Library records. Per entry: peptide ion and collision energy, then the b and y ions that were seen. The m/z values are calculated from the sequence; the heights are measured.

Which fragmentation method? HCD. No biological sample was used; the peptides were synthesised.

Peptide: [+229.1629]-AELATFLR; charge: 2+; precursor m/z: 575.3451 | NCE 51
849.483 20 [y7]
720.440 50 [y6]
715.419 120 [b5]
614.371 579 [b4]
607.356 40 [y5]
543.334 699 [b3]
536.319 30 [y4]
435.271 50 [y3]
430.250 999 [b2]
301.207 300 [b1]
288.203 80 [y2]
175.119 729 [y1]

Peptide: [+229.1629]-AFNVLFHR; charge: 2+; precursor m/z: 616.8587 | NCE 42
932.510 90 [y7]
921.540 130 [b6]
785.442 70 [y6]
774.471 430 [b5]
671.399 60 [y5]
661.387 739 [b4]
572.330 80 [y4]
562.319 909 [b3]
459.246 110 [y3]
448.276 200 [b2]
312.178 160 [y2]
301.207 380 [b1]
175.119 999 [y1]

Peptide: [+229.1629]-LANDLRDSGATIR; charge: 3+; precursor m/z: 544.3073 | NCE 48
756.445 40 [b5]
719.368 240 [y7]
644.834 20 [y12++]
643.361 689 [b4]
621.836 40 [b10++]
604.341 380 [y6]
586.317 110 [b9++]
557.806 20 [b8++]
528.334 280 [b3]
517.309 150 [y5]
514.290 30 [b7++]
494.780 290 [y9++]
460.288 50 [y4]
456.777 20 [b6++]
438.238 40 [y8++]
414.291 340 [b2]
389.251 70 [y3]
343.254 519 [b1]
288.203 170 [y2]
175.119 999 [y1]

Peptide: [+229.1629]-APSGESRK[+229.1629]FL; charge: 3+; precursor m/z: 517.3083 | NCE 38
914.489 10 [b7]
758.388 20 [b6]
671.356 310 [b5]
636.428 110 [y3]
625.359 420 [y9++]
576.832 20 [y8++]
542.314 170 [b4]
533.316 20 [y7++]
485.292 80 [b3]
457.748 70 [b7++]
440.284 999 [y5++]
398.260 10 [b2]
396.768 10 [y4++]
301.207 460 [b1]
279.170 60 [y2]
132.102 30 [y1]

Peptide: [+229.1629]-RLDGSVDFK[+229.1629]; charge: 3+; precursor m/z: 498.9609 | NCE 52
972.531 50 [b7]
857.504 30 [b6]
758.436 60 [b5]
671.404 80 [b4]
638.371 150 [y3]
614.382 200 [b3]
523.344 380 [y2]
499.355 80 [b2]
486.769 90 [b7++]
386.271 290 [b1]
379.722 130 [b5++]
376.276 709 [y1]
336.206 130 [b4++]
307.695 999 [b3++]
262.176 20 [y2++]
250.181 40 [b2++]
193.639 599 [b1++]